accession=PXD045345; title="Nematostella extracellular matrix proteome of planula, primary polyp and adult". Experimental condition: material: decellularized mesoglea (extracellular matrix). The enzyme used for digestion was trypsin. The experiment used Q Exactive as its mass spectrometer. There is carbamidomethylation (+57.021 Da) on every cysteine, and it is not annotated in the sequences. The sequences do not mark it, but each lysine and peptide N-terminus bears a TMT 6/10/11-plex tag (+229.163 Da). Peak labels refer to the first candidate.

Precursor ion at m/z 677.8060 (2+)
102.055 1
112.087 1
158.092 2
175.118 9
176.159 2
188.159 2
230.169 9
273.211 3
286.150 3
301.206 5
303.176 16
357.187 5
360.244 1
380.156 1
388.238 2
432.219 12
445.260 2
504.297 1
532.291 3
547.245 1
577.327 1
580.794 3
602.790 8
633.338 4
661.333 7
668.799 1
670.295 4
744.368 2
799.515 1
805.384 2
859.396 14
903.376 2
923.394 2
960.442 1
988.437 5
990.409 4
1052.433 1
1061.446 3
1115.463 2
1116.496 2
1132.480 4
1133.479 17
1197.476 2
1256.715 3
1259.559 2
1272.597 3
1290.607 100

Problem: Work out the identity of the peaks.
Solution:
| m/z | ion |
|---|---|
| 175.118 | y1 +R |
| 303.176 | y2 +Q |
| 432.219 | y3 +E |
| 547.245 | y4 +D |
| 301.206 | b1 +A |
| 388.238 | b2 +S |
| 445.260 | b3 +G |
| 532.291 | b4 +S |
| 661.333 | b5 +E |
| 923.394 | b7 +M[Oxidation]D |
| 1052.433 | b8 +E |
| 158.092 | y1-NH3 |
| 286.150 | y2-NH3 |
| 903.376 | y8-CH4SO |
| 990.409 | y9-CH4SO |
| 744.368 | b6-CH4SO |
| 859.396 | b7-CH4SO |
| 988.437 | b8-CH4SO |
| 1116.496 | b9-CH4SO |
| 273.211 | a1 |
| 360.244 | a2 |
| 504.297 | a4 |
| 633.338 | a5 |
| 668.799 | parent-H2O++ |
| 102.055 | immonium E |
| 112.087 | immonium R-NH3 |
| 230.169 | whole tag |

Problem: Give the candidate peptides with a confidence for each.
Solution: ASGSEM[Oxidation]DEQR
Confidence in the match: confident
Runners-up: none